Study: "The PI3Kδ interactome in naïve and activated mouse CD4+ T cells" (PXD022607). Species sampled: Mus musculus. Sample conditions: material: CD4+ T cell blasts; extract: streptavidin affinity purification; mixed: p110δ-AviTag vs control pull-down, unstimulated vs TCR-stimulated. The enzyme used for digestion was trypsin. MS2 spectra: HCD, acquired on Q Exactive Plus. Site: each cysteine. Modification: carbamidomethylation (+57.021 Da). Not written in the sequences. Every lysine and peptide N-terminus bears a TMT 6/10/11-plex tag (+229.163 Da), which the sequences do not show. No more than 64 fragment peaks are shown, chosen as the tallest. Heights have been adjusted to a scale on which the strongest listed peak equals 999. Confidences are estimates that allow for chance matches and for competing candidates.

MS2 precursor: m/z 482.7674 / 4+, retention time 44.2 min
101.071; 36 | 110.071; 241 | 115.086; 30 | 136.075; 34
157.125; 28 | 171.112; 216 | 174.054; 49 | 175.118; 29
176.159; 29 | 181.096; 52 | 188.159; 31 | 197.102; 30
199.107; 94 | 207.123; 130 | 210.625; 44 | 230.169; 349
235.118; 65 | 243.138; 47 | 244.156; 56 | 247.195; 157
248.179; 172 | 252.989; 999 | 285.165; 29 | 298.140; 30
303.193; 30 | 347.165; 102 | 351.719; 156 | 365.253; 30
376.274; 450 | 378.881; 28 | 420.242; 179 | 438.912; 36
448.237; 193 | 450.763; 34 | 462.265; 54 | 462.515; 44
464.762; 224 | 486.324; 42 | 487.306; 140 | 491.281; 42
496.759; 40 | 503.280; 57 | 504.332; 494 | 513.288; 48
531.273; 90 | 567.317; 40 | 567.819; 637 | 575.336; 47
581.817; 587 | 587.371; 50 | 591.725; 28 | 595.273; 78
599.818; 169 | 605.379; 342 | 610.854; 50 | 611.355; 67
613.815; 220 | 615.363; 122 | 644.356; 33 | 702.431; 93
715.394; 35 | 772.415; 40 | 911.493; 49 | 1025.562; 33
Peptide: W[Dioxidation]M[Oxidation]LAGRPHPTQK (confidence 0.90)
PTMs: dioxidation on W1 and oxidation on M2
Calculated mass: 1927.0504 Da
Error: -5.1 ppm
Bonds covered: 9 of 11
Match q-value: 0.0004
Organism: Mus musculus
Observed mass: 1927.040 Da
Labelled peaks: y1 at 376.274; y2 at 504.332; y3 at 605.379; y3++ at 303.193; y4 at 702.431; y4++ at 351.719; y8++ at 575.336; y9++ at 610.854; b1 at 448.237; b2 at 595.273; b6++ at 496.759; b8++ at 613.815; y2-H2O at 486.324; y2-NH3 at 487.306; y2-NH3++ at 244.156; y3-H2O at 587.371; b2-CH4SO at 531.273; b3-CH4SO at 644.356; b4-CH4SO at 715.394; b5-CH4SO at 772.415; b7-CH4SO at 1025.562; int(AGR) at 285.165; Imm-Q at 101.071; Imm-H at 110.071; intact tag at 230.169; y9++ 13C at 611.355